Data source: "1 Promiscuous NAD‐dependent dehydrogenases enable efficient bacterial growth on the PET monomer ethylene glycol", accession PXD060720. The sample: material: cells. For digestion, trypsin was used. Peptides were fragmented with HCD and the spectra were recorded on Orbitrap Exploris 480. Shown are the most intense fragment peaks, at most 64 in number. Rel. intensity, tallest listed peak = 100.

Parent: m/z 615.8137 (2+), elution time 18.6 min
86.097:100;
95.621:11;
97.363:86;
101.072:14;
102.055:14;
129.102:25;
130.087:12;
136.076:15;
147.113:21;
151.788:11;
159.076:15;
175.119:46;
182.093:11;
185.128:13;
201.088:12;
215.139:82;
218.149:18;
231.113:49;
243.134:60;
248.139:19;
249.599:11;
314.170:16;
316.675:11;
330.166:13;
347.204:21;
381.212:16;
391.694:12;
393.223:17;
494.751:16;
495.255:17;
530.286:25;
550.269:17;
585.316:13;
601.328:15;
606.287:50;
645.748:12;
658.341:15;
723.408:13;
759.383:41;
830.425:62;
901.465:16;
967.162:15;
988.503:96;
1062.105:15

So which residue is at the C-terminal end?
Arginine (R).

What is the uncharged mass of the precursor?
In daltons, 1229.613, from (m/z − 1.00728) × 2.

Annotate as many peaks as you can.
y1 (175.119), y3 (393.223), y4 (530.286), y5 (658.341), y6 (759.383), y7 (830.425), y8 (901.465), y9 (988.503), y9++ (494.751), b2 (243.134), b3 (330.166), y10-H2O++ (550.269), a2 (215.139), int SA (159.076), imm L/I (86.097), imm Q (101.072), imm E (102.055), y9++ M+1 (495.255)

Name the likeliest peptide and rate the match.
#1 LESAATQHAFR	0.99

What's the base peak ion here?
The annotation at m/z 86.097 is imm L/I, which stands for the immonium ion of leucine or isoleucine.

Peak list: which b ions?
b2 and b3.